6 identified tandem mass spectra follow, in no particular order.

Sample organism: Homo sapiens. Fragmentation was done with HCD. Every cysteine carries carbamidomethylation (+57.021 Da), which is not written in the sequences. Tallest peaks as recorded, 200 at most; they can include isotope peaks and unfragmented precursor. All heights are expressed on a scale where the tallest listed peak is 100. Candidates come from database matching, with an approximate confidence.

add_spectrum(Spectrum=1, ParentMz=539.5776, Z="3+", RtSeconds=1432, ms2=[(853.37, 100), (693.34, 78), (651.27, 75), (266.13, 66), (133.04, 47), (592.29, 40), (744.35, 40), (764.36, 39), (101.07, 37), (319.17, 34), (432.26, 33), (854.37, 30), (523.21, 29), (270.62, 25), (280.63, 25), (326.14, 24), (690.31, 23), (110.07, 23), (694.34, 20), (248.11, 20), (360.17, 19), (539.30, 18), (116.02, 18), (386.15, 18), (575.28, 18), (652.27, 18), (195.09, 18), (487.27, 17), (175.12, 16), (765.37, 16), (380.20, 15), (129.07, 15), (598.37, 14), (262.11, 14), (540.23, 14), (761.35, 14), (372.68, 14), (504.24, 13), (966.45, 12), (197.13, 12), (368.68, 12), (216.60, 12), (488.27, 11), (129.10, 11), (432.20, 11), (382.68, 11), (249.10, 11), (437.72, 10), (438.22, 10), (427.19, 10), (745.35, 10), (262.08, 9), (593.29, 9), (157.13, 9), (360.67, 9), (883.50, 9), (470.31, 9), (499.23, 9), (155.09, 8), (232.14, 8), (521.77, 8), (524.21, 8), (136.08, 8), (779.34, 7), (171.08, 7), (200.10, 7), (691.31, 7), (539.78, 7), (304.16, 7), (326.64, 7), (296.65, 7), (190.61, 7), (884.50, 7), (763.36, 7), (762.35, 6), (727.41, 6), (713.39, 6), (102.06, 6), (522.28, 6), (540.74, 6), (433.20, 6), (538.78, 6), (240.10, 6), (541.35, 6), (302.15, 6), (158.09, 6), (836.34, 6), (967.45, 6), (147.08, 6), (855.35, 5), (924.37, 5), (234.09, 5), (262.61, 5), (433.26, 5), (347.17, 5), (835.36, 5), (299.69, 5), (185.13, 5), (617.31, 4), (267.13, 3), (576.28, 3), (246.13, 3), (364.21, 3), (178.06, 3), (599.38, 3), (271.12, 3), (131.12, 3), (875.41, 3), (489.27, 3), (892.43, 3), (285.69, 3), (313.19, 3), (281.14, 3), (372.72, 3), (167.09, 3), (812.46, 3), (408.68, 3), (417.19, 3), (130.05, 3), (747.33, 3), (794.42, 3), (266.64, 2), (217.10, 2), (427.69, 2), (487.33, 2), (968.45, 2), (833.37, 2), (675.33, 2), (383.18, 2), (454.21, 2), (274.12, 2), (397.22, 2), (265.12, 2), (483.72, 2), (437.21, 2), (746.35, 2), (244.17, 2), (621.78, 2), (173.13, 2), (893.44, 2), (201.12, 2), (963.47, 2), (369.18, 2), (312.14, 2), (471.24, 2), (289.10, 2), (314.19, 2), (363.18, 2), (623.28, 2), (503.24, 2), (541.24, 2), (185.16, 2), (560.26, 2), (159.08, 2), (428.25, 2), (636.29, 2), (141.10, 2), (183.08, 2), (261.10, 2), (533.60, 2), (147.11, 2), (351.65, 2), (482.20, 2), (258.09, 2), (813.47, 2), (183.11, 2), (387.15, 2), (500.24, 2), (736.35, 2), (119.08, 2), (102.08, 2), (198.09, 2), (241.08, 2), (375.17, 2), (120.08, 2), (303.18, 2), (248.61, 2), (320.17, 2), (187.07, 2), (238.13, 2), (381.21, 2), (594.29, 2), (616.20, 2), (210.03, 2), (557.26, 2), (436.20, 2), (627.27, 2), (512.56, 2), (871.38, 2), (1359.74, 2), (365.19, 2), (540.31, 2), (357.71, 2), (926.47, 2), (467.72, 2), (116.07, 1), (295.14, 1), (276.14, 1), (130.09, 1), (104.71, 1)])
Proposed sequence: HQPCQICTCLSGR
Reliability: very strong, 99%
Precursor mass error: +5.7 ppm | Bond coverage: 11 of 12
Explained peaks:
101.07 → immonium Q
102.08 → immonium Q isotope
110.07 → immonium H
133.04 → immonium C(cam)
158.09 → y1-NH3
173.13 → int LS-CO
175.12 → y1
183.11 → int LS-H2O
201.12 → int LS
232.14 → y2
234.09 → int CT-CO
238.13 → a2
246.13 → int IC-CO
248.11 → b2-H2O
249.10 → b2-NH3
258.09 → int PC
261.10 → int CQ-CO
262.08 → int CT
262.11 → b4++
262.61 → b4++ isotope
266.13 → b2
267.13 → b2 isotope
274.12 → int IC
289.10 → int CQ
296.65 → y5++
302.15 → y3-NH3
319.17 → y3
320.17 → y3 isotope
326.14 → b5++
326.64 → b5++ isotope
347.17 → y6++
363.18 → b3
375.17 → int ICT
382.68 → b6++
383.18 → b6++ isotope
386.15 → int QPC
387.15 → int QPC isotope
427.19 → y7++
427.69 → y7++ isotope
432.26 → y4
433.26 → y4 isotope
499.23 → int PCQI
500.24 → int PCQI isotope
523.21 → b4
524.21 → b4 isotope
592.29 → y5
593.29 → y5 isotope
651.27 → b5
652.27 → b5 isotope
675.33 → y6-H2O
693.34 → y6
694.34 → y6 isotope
747.33 → b6-NH3
764.36 → b6
765.37 → b6 isotope
835.36 → y7-H2O
836.34 → y7-NH3
853.37 → y7
854.37 → y7 isotope
924.37 → b7
966.45 → y8
967.45 → y8 isotope
968.45 → y8 2nd isotope

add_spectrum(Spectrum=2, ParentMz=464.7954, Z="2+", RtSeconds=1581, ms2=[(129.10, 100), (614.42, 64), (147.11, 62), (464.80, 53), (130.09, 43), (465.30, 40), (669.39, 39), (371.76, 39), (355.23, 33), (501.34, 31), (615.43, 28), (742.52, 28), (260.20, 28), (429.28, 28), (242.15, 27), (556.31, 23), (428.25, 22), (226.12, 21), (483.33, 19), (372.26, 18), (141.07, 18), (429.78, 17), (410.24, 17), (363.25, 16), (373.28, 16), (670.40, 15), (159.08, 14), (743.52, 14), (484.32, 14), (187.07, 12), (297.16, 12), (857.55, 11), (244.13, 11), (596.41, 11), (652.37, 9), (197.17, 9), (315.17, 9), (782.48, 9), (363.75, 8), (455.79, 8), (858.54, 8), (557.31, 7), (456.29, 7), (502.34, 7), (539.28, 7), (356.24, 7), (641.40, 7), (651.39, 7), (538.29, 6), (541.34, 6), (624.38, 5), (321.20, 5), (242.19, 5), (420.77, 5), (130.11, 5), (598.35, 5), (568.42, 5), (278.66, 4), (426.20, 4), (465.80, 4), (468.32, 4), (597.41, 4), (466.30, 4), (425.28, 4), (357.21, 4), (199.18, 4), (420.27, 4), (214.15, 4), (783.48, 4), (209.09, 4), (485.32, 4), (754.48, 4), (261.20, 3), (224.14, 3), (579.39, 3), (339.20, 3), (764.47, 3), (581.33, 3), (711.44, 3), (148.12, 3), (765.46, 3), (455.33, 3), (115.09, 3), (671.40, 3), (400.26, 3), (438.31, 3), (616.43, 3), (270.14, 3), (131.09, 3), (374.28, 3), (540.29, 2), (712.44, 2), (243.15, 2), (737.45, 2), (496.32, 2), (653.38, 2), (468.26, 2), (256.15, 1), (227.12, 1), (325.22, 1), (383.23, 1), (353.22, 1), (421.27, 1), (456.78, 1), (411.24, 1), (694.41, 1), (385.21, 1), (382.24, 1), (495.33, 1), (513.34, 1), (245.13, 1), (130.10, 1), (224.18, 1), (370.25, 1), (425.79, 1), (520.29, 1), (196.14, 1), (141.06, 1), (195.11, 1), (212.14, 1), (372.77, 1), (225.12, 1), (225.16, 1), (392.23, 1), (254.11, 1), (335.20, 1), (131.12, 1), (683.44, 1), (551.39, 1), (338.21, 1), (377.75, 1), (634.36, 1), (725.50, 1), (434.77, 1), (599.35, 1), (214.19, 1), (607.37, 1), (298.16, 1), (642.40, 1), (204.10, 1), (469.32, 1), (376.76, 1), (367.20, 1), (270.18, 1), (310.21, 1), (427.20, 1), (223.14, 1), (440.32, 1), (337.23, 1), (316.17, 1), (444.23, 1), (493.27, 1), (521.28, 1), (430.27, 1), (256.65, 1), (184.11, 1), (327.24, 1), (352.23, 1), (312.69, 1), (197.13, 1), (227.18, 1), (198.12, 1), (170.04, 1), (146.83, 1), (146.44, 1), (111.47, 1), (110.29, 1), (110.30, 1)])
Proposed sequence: ADKIQLIK
Reliability: very strong, 99%
Precursor mass error: +1.0 ppm | Bond coverage: 7 of 7
Explained peaks:
129.10 → y1-H2O
130.09 → y1-NH3
130.11 → y1-H2O isotope
131.09 → y1-NH3 isotope
147.11 → y1
148.12 → y1 isotope
159.08 → a2
187.07 → b2
199.18 → int LI-CO
214.15 → int IQ-CO
227.18 → int LI
242.15 → int IQ
242.19 → y2-H2O
243.15 → int IQ isotope
244.13 → int DK
245.13 → int DK isotope
260.20 → y2
261.20 → y2 isotope
270.14 → b5-NH3++
278.66 → b5++
297.16 → b3-H2O
298.16 → b3-H2O isotope
315.17 → b3
316.17 → b3 isotope
335.20 → b6++
355.23 → int IQL
356.24 → int IQL isotope
357.21 → int DKI
363.25 → y6-NH3++
363.75 → y6-NH3++ isotope
370.25 → int KIQ
371.76 → y6++
372.26 → y6++ isotope
372.77 → y6++ 2nd isotope
373.28 → y3
374.28 → y3 isotope
383.23 → b7-NH3++
400.26 → a4
410.24 → b4-H2O
420.27 → y7-H2O++
420.77 → y7-NH3++
421.27 → y7-NH3++ isotope
428.25 → b4
429.28 → y7++
429.78 → y7++ isotope
455.79 → parent-H2O++
456.29 → parent-H2O++ isotope
464.80 → parent++
465.30 → parent++ isotope
465.80 → parent++ 2nd isotope
466.30 → parent++ 3rd isotope
468.32 → int IQLI
469.32 → int IQLI isotope
483.33 → y4-H2O
484.32 → y4-NH3
485.32 → y4-NH3 isotope
501.34 → y4
502.34 → y4 isotope
538.29 → b5-H2O
539.28 → b5-NH3
540.29 → b5-NH3 isotope
556.31 → b5
557.31 → b5 isotope
614.42 → y5
615.43 → y5 isotope
616.43 → y5 2nd isotope
641.40 → a6
642.40 → a6 isotope
651.39 → b6-H2O
652.37 → b6-NH3
653.38 → b6-NH3 isotope
669.39 → b6
670.40 → b6 isotope
671.40 → b6 2nd isotope
725.50 → y6-NH3
742.52 → y6
743.52 → y6 isotope
754.48 → a7
764.47 → b7-H2O
765.46 → b7-NH3
782.48 → b7
783.48 → b7 isotope
857.55 → y7
858.54 → y7 isotope

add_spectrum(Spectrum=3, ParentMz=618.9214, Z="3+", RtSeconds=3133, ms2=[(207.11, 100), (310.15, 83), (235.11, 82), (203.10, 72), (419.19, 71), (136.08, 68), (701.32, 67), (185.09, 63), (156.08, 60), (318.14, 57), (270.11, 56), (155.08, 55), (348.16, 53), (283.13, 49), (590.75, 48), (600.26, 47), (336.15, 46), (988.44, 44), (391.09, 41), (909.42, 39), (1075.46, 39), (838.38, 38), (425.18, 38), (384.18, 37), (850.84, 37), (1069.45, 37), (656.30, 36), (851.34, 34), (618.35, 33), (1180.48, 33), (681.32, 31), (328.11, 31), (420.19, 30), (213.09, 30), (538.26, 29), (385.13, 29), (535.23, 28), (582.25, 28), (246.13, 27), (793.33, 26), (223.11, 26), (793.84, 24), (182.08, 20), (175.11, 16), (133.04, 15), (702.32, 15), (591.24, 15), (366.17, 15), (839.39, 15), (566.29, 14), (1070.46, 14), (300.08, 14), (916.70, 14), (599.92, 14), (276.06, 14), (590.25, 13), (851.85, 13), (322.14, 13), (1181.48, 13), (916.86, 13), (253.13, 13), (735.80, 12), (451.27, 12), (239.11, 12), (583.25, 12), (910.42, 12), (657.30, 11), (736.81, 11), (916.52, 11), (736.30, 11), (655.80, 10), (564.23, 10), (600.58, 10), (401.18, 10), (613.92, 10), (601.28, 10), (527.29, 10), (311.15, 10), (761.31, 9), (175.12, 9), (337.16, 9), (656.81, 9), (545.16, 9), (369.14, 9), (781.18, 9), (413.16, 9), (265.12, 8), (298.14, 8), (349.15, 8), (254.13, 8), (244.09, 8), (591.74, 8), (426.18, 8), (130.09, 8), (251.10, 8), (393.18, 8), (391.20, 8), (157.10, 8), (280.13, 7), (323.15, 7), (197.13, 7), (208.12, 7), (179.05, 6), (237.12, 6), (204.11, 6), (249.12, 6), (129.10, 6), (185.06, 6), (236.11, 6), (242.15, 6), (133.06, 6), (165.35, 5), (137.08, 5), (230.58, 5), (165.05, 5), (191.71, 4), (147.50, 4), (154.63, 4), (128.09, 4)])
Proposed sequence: GPDN[Deamidated]CIQCAHYIDGPH
Reliability: very strong, 99%
Precursor mass error: -2.0 ppm | Bond coverage: 14 of 15
Explained peaks:
133.04 → immonium C(cam)
136.08 → immonium Y
137.08 → immonium Y isotope
155.08 → b2
156.08 → y1
253.13 → y2
270.11 → b3
310.15 → y3
311.15 → y3 isotope
328.11 → int PDN[Deamidated]
385.13 → b4
391.09 → int DN[Deamidated]C
425.18 → y4
426.18 → y4 isotope
535.23 → y9++
538.26 → y5
545.16 → b5
590.25 → y10-H2O++
590.75 → y10-NH3++
591.24 → y10-NH3++ isotope
591.74 → y10-NH3++ 2nd isotope
599.92 → y15+++
655.80 → y11++
701.32 → y6
702.32 → y6 isotope
793.33 → y13++
838.38 → y7
839.39 → y7 isotope
850.84 → y14++
851.34 → y14++ isotope
909.42 → y8
910.42 → y8 isotope
1069.45 → y9
1180.48 → y10-NH3
1181.48 → y10-NH3 isotope

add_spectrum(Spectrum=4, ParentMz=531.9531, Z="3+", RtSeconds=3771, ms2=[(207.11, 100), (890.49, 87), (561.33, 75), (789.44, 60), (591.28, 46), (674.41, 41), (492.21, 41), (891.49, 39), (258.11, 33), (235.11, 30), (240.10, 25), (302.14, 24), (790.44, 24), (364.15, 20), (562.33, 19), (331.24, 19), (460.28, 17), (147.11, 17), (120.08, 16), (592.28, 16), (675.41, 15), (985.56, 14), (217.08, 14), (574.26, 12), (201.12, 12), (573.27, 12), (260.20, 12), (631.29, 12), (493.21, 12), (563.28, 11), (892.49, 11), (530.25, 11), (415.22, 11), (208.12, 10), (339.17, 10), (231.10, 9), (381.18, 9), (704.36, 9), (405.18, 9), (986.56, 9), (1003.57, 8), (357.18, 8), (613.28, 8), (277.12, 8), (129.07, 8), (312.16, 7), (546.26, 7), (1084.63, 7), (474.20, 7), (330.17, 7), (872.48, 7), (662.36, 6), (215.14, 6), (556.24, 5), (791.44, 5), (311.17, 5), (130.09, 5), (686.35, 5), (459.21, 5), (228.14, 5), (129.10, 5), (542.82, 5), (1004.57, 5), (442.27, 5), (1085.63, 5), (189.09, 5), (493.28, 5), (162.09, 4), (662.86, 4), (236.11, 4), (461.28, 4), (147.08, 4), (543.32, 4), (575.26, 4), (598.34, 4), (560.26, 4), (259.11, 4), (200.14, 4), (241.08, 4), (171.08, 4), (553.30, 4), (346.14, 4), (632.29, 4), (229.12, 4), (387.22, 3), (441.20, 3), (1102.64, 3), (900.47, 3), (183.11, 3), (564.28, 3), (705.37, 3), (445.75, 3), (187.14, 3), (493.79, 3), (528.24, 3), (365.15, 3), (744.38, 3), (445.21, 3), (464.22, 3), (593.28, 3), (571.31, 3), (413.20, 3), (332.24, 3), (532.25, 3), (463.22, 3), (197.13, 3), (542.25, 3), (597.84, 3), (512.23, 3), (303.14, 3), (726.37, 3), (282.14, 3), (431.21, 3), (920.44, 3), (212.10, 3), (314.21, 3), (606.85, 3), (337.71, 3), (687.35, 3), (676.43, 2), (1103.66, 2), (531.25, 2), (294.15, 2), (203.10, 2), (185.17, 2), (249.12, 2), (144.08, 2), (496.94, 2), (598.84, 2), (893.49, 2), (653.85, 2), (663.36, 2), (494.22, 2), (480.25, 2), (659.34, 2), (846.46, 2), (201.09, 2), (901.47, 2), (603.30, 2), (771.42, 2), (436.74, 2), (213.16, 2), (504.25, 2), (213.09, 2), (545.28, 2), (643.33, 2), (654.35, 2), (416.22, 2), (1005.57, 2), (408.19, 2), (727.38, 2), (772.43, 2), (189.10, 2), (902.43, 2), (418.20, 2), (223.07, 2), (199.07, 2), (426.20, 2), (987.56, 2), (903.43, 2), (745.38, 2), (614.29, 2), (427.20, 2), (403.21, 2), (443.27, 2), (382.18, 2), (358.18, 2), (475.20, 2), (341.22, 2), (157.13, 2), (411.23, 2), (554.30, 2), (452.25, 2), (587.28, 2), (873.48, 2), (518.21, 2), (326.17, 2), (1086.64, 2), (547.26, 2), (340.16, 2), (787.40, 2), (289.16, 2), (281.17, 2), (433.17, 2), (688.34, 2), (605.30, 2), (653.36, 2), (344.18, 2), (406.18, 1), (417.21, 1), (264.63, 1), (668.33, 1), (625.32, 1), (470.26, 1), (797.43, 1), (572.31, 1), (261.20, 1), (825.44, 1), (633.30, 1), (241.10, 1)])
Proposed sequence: SFEQVLTDITEAIK
Reliability: very strong, 99%
Precursor mass error: +4.8 ppm | Bond coverage: 12 of 13
Explained peaks:
120.08 → immonium F
129.10 → y1-H2O
130.09 → y1-NH3
147.11 → y1
185.17 → int VL-CO
187.14 → int LT-CO
189.09 → int TD-CO
197.13 → int LT-H2O
199.07 → int TD-H2O
200.14 → int QV-CO
201.09 → int EA
201.12 → int DI-CO
203.10 → int TE-CO
207.11 → a2
208.12 → a2 isotope
213.09 → int TE-H2O
213.16 → int VL
215.14 → int LT
217.08 → int TD
228.14 → int QV
229.12 → int DI
231.10 → int TE
235.11 → b2
236.11 → b2 isotope
240.10 → int EQ-H2O
241.10 → int EQ-H2O isotope
249.12 → int FE-CO
258.11 → int EQ
259.11 → int EQ isotope
260.20 → y2
261.20 → y2 isotope
277.12 → int FE
281.17 → y5++
302.14 → int TEA
303.14 → int TEA isotope
312.16 → int LTD-H2O
314.21 → y3-NH3
326.17 → int ITE-H2O
330.17 → int LTD
331.24 → y3
332.24 → y3 isotope
337.71 → y6++
339.17 → int EQV-H2O
341.22 → int QVL
344.18 → int ITE
346.14 → b3-H2O
357.18 → int EQV
358.18 → int EQV isotope
364.15 → b3
365.15 → b3 isotope
405.18 → int FEQ
406.18 → int FEQ isotope
415.22 → int ITEA
416.22 → int ITEA isotope
431.21 → int TDIT
436.74 → y8-H2O++
442.27 → y4-H2O
443.27 → y4-H2O isotope
445.75 → y8++
460.28 → y4
461.28 → y4 isotope
464.22 → a4
470.26 → int EQVL
474.20 → b4-H2O
492.21 → b4
493.21 → b4 isotope
493.28 → y9-H2O++
493.79 → y9-H2O++ isotope
494.22 → b4 2nd isotope
504.25 → int FEQV
542.82 → y10-H2O++
543.32 → y10-H2O++ isotope
561.33 → y5
562.33 → y5 isotope
573.27 → b5-H2O
574.26 → b5-NH3
575.26 → b5-NH3 isotope
591.28 → b5
592.28 → b5 isotope
593.28 → b5 2nd isotope
606.85 → y11-H2O++
674.41 → y6
675.41 → y6 isotope
686.35 → b6-H2O
687.35 → b6-H2O isotope
704.36 → b6
705.37 → b6 isotope
771.42 → y7-H2O
772.43 → y7-H2O isotope
787.40 → b7-H2O
789.44 → y7
790.44 → y7 isotope
791.44 → y7 2nd isotope
797.43 → parent++
872.48 → y8-H2O
873.48 → y8-H2O isotope
890.49 → y8
891.49 → y8 isotope
892.49 → y8 2nd isotope
893.49 → y8 3rd isotope
902.43 → b8-H2O
903.43 → b8-H2O isotope
920.44 → b8
985.56 → y9-H2O
986.56 → y9-H2O isotope
987.56 → y9-H2O 2nd isotope
1003.57 → y9
1004.57 → y9 isotope
1005.57 → y9 2nd isotope
1084.63 → y10-H2O
1085.63 → y10-H2O isotope
1086.64 → y10-H2O 2nd isotope
1102.64 → y10

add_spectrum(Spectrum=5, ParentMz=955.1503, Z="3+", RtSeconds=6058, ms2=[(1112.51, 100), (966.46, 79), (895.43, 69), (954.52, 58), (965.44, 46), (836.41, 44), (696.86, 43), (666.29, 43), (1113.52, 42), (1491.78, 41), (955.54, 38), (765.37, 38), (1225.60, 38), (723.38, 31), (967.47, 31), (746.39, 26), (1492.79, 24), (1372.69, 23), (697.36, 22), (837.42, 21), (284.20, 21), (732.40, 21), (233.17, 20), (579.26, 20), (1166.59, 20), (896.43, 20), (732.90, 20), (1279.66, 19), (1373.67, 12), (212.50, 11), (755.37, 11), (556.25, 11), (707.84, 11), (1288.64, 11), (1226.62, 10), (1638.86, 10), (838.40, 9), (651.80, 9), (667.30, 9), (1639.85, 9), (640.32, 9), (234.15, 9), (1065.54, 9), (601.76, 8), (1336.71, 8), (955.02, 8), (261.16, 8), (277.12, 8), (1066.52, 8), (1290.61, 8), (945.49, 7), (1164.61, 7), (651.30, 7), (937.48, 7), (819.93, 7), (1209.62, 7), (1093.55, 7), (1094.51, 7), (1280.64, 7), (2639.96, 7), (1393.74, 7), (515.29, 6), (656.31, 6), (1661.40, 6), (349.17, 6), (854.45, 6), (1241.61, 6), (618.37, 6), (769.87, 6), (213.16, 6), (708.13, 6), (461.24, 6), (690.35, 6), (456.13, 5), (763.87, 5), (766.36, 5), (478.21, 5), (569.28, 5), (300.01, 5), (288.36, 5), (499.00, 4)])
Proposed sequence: LGIVNDSLHGLTDGVFIFEAVSTEDSK
Reliability: very strong, 99%
Precursor mass error: +0.1 ppm | Bond coverage: 13 of 26
Explained peaks:
213.16 → int IV
233.17 → int FI-CO
234.15 → y2
261.16 → int FI
277.12 → int FE
284.20 → b3
349.17 → y3
461.24 → int IFEA
478.21 → y4
579.26 → y5
666.29 → y6
667.30 → y6 isotope
696.86 → b14++
697.36 → b14++ isotope
746.39 → b15++
765.37 → y7
819.93 → b16++
836.41 → y8
837.42 → y8 isotope
965.44 → y9
1094.51 → y10-H2O
1112.51 → y10
1113.52 → y10 isotope
1225.60 → y11
1226.62 → y11 isotope
1290.61 → y24++
1491.78 → b15
1638.86 → b16

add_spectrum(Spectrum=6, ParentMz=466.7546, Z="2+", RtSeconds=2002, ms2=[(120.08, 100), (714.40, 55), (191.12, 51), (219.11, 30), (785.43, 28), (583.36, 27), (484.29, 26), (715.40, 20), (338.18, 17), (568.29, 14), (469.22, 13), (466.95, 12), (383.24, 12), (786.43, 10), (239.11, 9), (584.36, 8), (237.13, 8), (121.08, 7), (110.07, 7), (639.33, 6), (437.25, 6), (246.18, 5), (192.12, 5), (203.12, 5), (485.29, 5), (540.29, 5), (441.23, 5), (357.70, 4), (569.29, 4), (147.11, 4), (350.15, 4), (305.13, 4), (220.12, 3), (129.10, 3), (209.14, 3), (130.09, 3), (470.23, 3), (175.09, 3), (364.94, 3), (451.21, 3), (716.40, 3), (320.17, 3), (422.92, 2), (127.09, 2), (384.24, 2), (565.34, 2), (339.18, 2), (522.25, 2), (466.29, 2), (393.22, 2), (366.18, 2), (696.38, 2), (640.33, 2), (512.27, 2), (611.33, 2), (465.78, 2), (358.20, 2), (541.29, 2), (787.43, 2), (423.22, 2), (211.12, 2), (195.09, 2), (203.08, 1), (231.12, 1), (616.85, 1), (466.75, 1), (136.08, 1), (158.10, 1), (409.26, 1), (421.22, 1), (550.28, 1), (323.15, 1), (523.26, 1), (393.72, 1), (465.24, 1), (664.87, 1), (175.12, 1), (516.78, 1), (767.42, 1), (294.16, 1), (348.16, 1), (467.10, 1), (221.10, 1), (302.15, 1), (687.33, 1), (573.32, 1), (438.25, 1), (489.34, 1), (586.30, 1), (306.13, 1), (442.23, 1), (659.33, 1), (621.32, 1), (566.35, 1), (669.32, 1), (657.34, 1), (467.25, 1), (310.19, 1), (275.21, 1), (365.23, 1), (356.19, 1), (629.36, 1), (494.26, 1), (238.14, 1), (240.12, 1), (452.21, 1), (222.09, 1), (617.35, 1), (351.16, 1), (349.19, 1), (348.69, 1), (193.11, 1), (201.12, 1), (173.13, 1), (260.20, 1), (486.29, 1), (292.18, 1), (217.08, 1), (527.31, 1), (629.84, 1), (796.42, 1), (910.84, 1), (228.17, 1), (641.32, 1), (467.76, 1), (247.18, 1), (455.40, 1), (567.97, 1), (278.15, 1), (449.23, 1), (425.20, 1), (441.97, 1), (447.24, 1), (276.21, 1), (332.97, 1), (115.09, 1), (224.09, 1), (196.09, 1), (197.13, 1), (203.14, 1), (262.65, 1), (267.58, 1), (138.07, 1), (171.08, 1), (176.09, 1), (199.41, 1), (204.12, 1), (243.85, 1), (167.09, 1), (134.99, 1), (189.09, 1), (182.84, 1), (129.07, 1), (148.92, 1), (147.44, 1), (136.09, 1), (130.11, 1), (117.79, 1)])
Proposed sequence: FAMVTHVK
Reliability: very strong, 99%
Precursor mass error: -0.3 ppm | Bond coverage: 7 of 7
Explained peaks:
110.07 → immonium H
120.08 → immonium F
121.08 → immonium F isotope
129.10 → y1-H2O
130.09 → y1-NH3
130.11 → y1-H2O isotope
147.11 → y1
173.13 → int VT-CO
175.09 → int AM-CO
176.09 → int AM-CO isotope
191.12 → a2
192.12 → a2 isotope
201.12 → int VT
203.08 → int AM
203.12 → int MV-CO
204.12 → int MV-CO isotope
209.14 → int HV-CO
211.12 → int TH-CO
219.11 → b2
220.12 → b2 isotope
221.10 → int TH-H2O
228.17 → y2-H2O
231.12 → int MV
237.13 → int HV
238.14 → int HV isotope
239.11 → int TH
240.12 → int TH isotope
246.18 → y2
247.18 → y2 isotope
292.18 → y5++
302.15 → int AMV
320.17 → int VTH-H2O
338.18 → int VTH
339.18 → int VTH isotope
348.69 → y6-H2O++
350.15 → b3
351.16 → b3 isotope
357.70 → y6++
358.20 → y6++ isotope
365.23 → y3-H2O
383.24 → y3
384.24 → y3 isotope
393.22 → y7++
393.72 → y7++ isotope
437.25 → int VTHV
438.25 → int VTHV isotope
466.75 → parent++
469.22 → int MVTH
470.23 → int MVTH isotope
484.29 → y4
485.29 → y4 isotope
565.34 → y5-H2O
566.35 → y5-H2O isotope
583.36 → y5
584.36 → y5 isotope
659.33 → a6
669.32 → b6-H2O
687.33 → b6
696.38 → y6-H2O
714.40 → y6
715.40 → y6 isotope
716.40 → y6 2nd isotope
767.42 → y7-H2O
785.43 → y7
786.43 → y7 isotope
787.43 → y7 2nd isotope